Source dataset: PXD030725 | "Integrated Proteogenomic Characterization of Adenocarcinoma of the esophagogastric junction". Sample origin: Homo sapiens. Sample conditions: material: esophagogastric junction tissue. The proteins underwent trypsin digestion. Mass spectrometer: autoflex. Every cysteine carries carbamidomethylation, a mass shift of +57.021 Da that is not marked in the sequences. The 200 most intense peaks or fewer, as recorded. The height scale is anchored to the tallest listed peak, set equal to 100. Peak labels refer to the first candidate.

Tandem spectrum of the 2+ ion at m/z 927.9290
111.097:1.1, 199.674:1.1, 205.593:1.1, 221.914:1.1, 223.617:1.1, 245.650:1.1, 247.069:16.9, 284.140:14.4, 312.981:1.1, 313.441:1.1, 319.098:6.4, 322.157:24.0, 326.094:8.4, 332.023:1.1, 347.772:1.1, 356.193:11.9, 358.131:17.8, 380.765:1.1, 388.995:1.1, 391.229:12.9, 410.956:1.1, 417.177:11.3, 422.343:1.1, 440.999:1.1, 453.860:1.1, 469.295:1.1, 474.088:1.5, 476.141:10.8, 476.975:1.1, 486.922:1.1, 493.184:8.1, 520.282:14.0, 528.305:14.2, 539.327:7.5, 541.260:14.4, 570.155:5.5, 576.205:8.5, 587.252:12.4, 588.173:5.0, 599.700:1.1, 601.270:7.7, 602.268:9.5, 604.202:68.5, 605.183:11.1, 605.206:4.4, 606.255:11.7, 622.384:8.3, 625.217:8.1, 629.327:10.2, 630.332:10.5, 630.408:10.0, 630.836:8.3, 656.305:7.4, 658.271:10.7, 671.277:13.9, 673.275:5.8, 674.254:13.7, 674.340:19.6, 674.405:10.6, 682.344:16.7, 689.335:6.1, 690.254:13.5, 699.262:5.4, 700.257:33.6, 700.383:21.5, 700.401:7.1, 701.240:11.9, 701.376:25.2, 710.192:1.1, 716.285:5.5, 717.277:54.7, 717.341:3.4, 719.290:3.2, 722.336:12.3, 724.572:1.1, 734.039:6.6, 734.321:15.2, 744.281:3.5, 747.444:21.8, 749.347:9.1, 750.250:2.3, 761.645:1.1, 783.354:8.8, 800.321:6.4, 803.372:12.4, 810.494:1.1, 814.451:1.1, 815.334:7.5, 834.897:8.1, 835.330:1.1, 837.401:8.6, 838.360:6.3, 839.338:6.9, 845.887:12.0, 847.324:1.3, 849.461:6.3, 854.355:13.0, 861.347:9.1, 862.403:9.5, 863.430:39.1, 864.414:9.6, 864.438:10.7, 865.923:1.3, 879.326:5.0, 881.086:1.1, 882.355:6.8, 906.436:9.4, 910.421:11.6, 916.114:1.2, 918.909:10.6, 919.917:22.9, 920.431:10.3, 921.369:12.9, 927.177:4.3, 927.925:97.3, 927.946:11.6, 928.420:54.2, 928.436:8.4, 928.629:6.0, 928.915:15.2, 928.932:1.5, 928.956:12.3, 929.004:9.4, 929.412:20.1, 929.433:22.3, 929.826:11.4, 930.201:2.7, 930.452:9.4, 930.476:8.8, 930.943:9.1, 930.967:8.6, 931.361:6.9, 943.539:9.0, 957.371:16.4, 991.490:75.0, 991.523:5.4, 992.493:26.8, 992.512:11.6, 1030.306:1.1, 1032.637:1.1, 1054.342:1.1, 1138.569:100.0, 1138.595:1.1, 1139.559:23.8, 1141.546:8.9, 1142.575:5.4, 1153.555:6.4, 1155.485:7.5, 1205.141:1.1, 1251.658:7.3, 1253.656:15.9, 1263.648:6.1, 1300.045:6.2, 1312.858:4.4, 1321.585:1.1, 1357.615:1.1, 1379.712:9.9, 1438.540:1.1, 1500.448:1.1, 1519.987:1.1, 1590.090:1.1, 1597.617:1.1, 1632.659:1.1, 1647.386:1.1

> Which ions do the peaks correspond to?
391.229 y3 +PFK | 629.327 y5 +TH | 700.383 y6 +A | 863.430 y7 +Y | 991.490 y9 +GA | 1138.569 y10 +F | 1251.658 y11 +I | 1379.712 y12 +Q | 476.141 b4 | 604.202 b5 +Q | 717.277 b6 +I | 921.369 b8 +FG | 1155.485 b10 +AY | 699.262 b6-H2O | 700.257 b6-NH3 | 847.324 b7-NH3 | 576.205 a5 | 918.909 parent-H2O²⁺ | 927.925 parent²⁺ | 356.193 internal-NQI | 605.206 b5+i | 864.438 y7+i | 928.420 parent²⁺+i | 928.915 parent²⁺+2i | 992.493 y9+i

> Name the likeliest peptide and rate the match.
DMDNQIFGAYATHPFK (99%)

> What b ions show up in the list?
b4, b5, b6, b8 and b10.

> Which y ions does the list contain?
y3, y5, y6, y7, y9, y10, y11 and y12.

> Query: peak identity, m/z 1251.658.
The identity of the m/z 1251.658 peak is y11: the last 11 residues (IFGAYATHPFK), charge 1+.